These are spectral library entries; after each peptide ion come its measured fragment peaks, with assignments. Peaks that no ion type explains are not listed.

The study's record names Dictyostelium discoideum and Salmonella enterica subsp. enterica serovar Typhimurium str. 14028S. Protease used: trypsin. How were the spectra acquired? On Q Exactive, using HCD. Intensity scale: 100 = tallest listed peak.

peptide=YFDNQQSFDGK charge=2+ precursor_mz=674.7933
101.07 ... 2 immonium Q
120.08 ... 42 immonium F
129.10 ... 15 y1-H2O
130.09 ... 5 y1-NH3
136.08 ... 100 immonium Y
147.11 ... 7 y1
186.12 ... 5 y2-H2O
187.11 ... 5 y2-NH3
204.13 ... 28 y2
230.08 ... 2 int DN
243.11 ... 3 int NQ
257.12 ... 1 int QQ
263.10 ... 4 int FD
283.14 ... 62 a2
311.14 ... 10 b2
319.16 ... 14 y3
358.13 ... 2 int DNQ
426.16 ... 6 b3
466.23 ... 10 y4
478.19 ... 1 int QSFD
486.19 ... 2 int DNQQ
540.21 ... 1 b4
553.26 ... 20 y5
584.75 ... 1 y10-NH3^2
663.30 ... 4 y6-H2O
664.29 ... 10 y6-NH3
681.32 ... 10 y6
792.35 ... 6 y7-NH3
923.42 ... 9 y8
1021.42 ... 8 y9-NH3
1038.44 ... 32 y9
1185.50 ... 7 y10
Conf.: 99%

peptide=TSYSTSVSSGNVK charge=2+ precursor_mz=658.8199
129.10 ... 5 y1-H2O
130.09 ... 2 y1-NH3
136.08 ... 100 immonium Y
145.06 ... 1 int SG
147.11 ... 6 y1
161.09 ... 24 a2
171.08 ... 7 b2-H2O
189.09 ... 27 b2
223.11 ... 14 int SY-CO
233.09 ... 4 int SY-H2O
246.18 ... 3 y2
251.10 ... 12 int SY
334.14 ... 25 b3-H2O
343.20 ... 2 y3-NH3
346.14 ... 3 int SSGN
352.15 ... 4 b3
360.22 ... 3 y3
417.25 ... 7 y4
421.17 ... 7 b4-H2O
430.73 ... 7 y9-H2O^2
439.18 ... 4 b4
504.28 ... 12 y5
573.30 ... 2 y6-H2O
574.29 ... 2 y6-NH3
591.31 ... 40 y6
690.38 ... 17 y7
759.40 ... 2 y8-H2O
777.41 ... 34 y8
860.45 ... 2 y9-H2O
878.45 ... 29 y9
947.47 ... 4 y10-H2O
965.49 ... 41 y10
1128.55 ... 15 y11
1215.58 ... 2 y12
Conf.: 99%

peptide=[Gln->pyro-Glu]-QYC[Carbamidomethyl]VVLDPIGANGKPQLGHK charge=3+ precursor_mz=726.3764
101.07 ... 3 immonium Q
110.07 ... 10 immonium H
129.10 ... 17 y1-H2O
130.09 ... 7 y1-NH3
133.04 ... 42 immonium C(cam)
136.08 ... 26 immonium Y
143.12 ... 3 int IG-CO
147.11 ... 12 y1
171.11 ... 3 int IG
171.15 ... 5 int VV-CO
183.15 ... 20 int PI-CO
185.16 ... 12 int VL-CO
186.09 ... 2 int AN
199.14 ... 5 int VV
201.12 ... 8 int LD-CO
211.14 ... 8 int PI
213.09 ... 5 int DP
213.16 ... 3 int VL
229.12 ... 4 int LD
247.11 ... 2 a2
268.17 ... 6 int PIG
275.10 ... 7 b2
284.17 ... 6 y2
326.17 ... 7 int LDP
328.19 ... 3 int VLD
339.20 ... 3 int PQL
341.19 ... 7 y3
356.19 ... 2 int IGAN
407.14 ... 7 a3
435.13 ... 100 b3
506.21 ... 5 a4
534.20 ... 33 b4
553.81 ... 15 y11^2
610.35 ... 6 y12^2
633.27 ... 8 b5
650.36 ... 15 y13-NH3^2
658.87 ... 83 y13^2
679.39 ... 24 y6
707.88 ... 6 y14-NH3^2
716.38 ... 19 y14^2
716.89 ... 19 y14^2 iso1
764.42 ... 2 y15-NH3^2
772.93 ... 18 y15^2
773.43 ... 19 y15^2 iso1
822.46 ... 16 y16^2
864.50 ... 6 y8
872.00 ... 2 y17^2
978.54 ... 10 y9
1106.60 ... 19 y11
1316.75 ... 3 y13
Conf.: 99%

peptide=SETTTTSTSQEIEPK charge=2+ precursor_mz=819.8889
102.06 ... 3 immonium E
129.10 ... 12 y1-H2O
130.09 ... 8 y1-NH3
147.11 ... 17 y1
175.11 ... 9 int TT-CO
185.09 ... 34 int TT-H2O
189.09 ... 39 a2
199.07 ... 3 b2-H2O
203.10 ... 16 int TT
216.10 ... 3 int SQ
217.08 ... 75 b2
226.15 ... 11 y2-H2O
231.10 ... 2 int ET
244.16 ... 100 y2
258.11 ... 3 int QE
300.12 ... 21 b3-H2O
318.13 ... 22 b3
355.20 ... 51 y3-H2O
373.21 ... 18 y3
401.16 ... 35 b4-H2O
419.17 ... 3 b4
486.29 ... 12 y4
502.21 ... 14 b5-H2O
603.26 ... 5 b6-H2O
615.33 ... 14 y5
726.36 ... 5 y6-NH3
743.39 ... 9 y6
810.88 ... 3 precursor-H2O^2
830.42 ... 29 y7
931.47 ... 27 y8
1018.50 ... 62 y9
1119.55 ... 67 y10
1220.60 ... 48 y11
1321.65 ... 20 y12
1422.68 ... 4 y13
Conf.: 99%

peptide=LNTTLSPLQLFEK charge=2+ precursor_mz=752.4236
101.07 ... 9 immonium Q
102.05 ... 3 immonium E
120.08 ... 21 immonium F
129.10 ... 9 y1-H2O
130.09 ... 9 y1-NH3
147.11 ... 16 y1
173.13 ... 4 int LS-CO
175.11 ... 4 int TT-CO
183.11 ... 19 int LS-H2O
183.15 ... 7 int PL-CO
185.09 ... 19 int SP
188.10 ... 3 int NT-CO
198.09 ... 3 int NT-H2O
200.14 ... 14 a2
201.12 ... 7 int LS
203.10 ... 4 int TT
211.11 ... 21 b2-NH3
211.14 ... 3 int PL
215.14 ... 7 int TL
216.10 ... 20 int NT
228.13 ... 63 b2
233.16 ... 8 int LF-CO
258.14 ... 10 y2-H2O
261.16 ... 10 int LF
276.15 ... 8 y2
280.16 ... 3 int LSP-H2O
298.18 ... 15 int LSP
311.17 ... 14 b3-H2O
329.18 ... 21 b3
339.20 ... 25 int PLQ
389.22 ... 12 int QLF
412.22 ... 27 b4-H2O
413.20 ... 3 b4-NH3
423.22 ... 19 y3
426.23 ... 10 int SPLQ
430.23 ... 3 b4
437.75 ... 10 y7^2
452.29 ... 13 int PLQL
525.30 ... 4 b5-H2O
536.31 ... 22 y4
599.35 ... 4 int PLQLF
612.34 ... 3 b6-H2O
647.34 ... 4 y5-NH3
664.37 ... 14 y5
728.39 ... 9 int PLQLFE
777.45 ... 3 y6
874.50 ... 94 y7
961.53 ... 100 y8
1074.62 ... 44 y9
1175.66 ... 28 y10
1276.72 ... 24 y11
Conf.: 99%

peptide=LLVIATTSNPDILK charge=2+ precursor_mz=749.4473
129.10 ... 20 y1-H2O
130.09 ... 4 y1-NH3
147.11 ... 11 y1
185.13 ... 7 int IA
185.16 ... 20 int LV-CO
199.18 ... 49 a2
213.08 ... 4 int PD
213.16 ... 21 int LV
227.17 ... 100 b2
260.19 ... 5 y2
284.19 ... 3 int VIA
326.17 ... 5 int PDI
326.24 ... 49 b3
373.28 ... 5 y3
397.28 ... 13 int LVIA
585.36 ... 25 y5
699.40 ... 4 y6
887.48 ... 21 y8
988.52 ... 40 y9
1041.55 ... 6 y10-H2O
1059.56 ... 53 y10
1172.64 ... 27 y11
Conf.: 99%